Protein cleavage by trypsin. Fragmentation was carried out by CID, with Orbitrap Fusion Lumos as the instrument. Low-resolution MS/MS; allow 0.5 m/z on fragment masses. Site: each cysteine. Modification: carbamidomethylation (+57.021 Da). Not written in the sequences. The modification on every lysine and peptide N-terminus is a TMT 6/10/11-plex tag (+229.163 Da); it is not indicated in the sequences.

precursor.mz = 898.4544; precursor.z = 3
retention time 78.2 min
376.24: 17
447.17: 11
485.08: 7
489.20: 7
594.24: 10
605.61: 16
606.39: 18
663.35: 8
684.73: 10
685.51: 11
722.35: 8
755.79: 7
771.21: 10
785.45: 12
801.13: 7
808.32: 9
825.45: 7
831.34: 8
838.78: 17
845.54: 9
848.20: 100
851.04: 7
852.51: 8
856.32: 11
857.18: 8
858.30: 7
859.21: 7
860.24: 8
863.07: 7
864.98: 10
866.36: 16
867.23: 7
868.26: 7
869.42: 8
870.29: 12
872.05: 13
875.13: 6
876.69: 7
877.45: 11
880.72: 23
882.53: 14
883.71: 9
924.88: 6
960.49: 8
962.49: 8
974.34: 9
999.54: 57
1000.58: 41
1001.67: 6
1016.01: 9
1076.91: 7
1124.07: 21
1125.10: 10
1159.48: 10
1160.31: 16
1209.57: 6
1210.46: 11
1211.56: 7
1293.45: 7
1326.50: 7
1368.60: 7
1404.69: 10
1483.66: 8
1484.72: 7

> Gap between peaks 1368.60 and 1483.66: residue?
Peak-to-peak difference 115.06; matches aspartate (D), residue mass 115.03.

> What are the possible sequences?
1. EWLIEVPSNADPM(ox)EDQFAK	0.99

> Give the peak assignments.
y1 (376.24); y2 (447.17); y3 (594.24); y8²⁺ (605.61); y9²⁺ (663.35); b10²⁺ (684.73); y4 (722.35); y11²⁺ (755.79); b4 (771.21); y13-H2O²⁺ (838.78); y13²⁺ (848.20); b5-H2O (882.53); b5-H2O M+1 (883.71); b6 (999.54); b6 M+1 (1000.58); b17²⁺ (1124.07); y8 (1210.46); y8 M+1 (1211.56); b10 (1368.60); b11 (1483.66); b11 M+1 (1484.72)